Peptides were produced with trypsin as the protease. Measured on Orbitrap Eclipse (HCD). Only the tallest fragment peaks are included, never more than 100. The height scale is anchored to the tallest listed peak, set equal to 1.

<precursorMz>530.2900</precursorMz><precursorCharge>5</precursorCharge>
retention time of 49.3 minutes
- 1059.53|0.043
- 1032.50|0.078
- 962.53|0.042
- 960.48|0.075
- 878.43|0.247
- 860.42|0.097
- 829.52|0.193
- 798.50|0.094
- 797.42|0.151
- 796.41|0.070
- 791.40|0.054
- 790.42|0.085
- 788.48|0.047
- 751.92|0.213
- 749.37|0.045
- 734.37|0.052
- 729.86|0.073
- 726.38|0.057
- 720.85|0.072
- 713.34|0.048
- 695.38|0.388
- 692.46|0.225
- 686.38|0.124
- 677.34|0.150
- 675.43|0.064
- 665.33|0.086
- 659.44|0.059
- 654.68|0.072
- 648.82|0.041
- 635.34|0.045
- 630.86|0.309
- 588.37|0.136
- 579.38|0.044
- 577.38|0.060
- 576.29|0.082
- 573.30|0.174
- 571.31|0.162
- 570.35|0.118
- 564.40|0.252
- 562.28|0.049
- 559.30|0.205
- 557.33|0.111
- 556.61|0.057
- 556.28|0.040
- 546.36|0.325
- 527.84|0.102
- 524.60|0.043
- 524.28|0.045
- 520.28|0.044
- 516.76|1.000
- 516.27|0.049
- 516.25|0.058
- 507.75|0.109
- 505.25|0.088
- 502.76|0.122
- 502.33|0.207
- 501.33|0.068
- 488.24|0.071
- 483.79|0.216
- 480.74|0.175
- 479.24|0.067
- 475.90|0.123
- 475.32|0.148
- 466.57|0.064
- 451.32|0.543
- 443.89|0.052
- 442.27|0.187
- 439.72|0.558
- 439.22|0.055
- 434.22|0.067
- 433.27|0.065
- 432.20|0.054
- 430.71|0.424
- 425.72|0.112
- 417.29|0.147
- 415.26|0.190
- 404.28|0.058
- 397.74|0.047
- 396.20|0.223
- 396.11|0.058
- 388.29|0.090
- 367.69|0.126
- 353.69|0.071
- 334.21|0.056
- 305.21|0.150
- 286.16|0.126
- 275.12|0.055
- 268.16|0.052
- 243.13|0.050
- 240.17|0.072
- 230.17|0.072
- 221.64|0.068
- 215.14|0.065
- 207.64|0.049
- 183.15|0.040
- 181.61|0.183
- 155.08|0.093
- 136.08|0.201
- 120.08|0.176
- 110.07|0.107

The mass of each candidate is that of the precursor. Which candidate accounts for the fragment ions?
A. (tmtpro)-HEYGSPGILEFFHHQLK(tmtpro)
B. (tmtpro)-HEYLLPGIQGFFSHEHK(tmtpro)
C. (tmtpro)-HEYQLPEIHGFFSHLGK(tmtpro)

Result: A, (tmtpro)-HEYGSPGILEFFHHQLK(tmtpro).

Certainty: 99%
Ion assignments:
451.32 y1
564.40 y2
692.46 y3
829.52 y4
415.26 y4²⁺
483.79 y5²⁺
557.33 y6²⁺
630.86 y7²⁺
695.38 y8²⁺
751.92 y9²⁺
442.27 b1
221.64 b1²⁺
571.31 b2
286.16 b2²⁺
734.37 b3
367.69 b3²⁺
791.40 b4
396.20 b4²⁺
878.43 b5
439.72 b5²⁺
488.24 b6²⁺
1032.50 b7
516.76 b7²⁺
573.30 b8²⁺
675.43 y3-NH3
686.38 y8-H2O²⁺
860.42 b5-H2O
430.71 b5-H2O²⁺
479.24 b6-H2O²⁺
507.75 b7-H2O²⁺
155.08 internal PG
215.14 internal LE-CO
243.13 internal LE
268.16 internal PGI
275.12 internal HH
432.20 internal FFH
110.07 imm(H)
120.08 imm(F)
136.08 imm(Y)
305.21 intact tag